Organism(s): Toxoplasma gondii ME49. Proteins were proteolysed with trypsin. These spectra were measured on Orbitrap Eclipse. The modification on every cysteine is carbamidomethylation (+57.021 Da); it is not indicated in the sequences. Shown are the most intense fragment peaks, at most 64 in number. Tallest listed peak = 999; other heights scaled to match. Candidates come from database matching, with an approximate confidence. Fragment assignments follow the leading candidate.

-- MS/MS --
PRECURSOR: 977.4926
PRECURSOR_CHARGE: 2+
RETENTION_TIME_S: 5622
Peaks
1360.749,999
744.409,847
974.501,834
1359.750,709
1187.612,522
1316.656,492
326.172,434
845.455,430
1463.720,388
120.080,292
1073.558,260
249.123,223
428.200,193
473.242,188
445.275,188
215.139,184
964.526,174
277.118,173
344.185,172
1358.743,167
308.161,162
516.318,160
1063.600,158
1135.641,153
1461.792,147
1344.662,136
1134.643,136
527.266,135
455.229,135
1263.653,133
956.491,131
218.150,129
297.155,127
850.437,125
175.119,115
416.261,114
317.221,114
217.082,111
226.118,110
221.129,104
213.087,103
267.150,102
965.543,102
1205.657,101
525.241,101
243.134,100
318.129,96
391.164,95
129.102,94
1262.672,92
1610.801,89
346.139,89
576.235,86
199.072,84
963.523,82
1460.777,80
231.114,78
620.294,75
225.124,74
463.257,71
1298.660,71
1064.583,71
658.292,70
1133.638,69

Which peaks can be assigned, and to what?
218.150 y(2) +AK
317.221 y(3) +V
445.275 y(5) +GA
516.318 y(6) +A
744.409 y(8) +PM
845.455 y(9) +T
974.501 y(10) +E
1073.558 y(11) +V
1187.612 y(12) +N
1316.656 y(13) +E
1463.720 y(14) +F
1610.801 y(15) +F
243.134 b(2) +EL
344.185 b(3) +T
129.102 y(1)-H2O
956.491 y(10)-H2O
1298.660 y(13)-H2O
225.124 b(2)-H2O
326.172 b(3)-H2O
473.242 b(4)-H2O
215.139 a(2)
221.129 internal TF-CO
231.114 internal TF-H2O
249.123 internal TF
391.164 internal FEN
428.200 internal PMAGA
527.266 internal PMAGAV
120.080 F immonium

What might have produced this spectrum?
ELTFFENVETPMAGAVAK
Est. probability: 0.90
Could also be: none close
Apparently also in the isolation window: EFSETPGAAVLFATDVAAR, 2+, precursor 976.49. Ions: y(1) 175.119, b(2) 277.118, y(4) 416.261, y(9) 963.523, y(11) 1133.638, y(14) 1358.743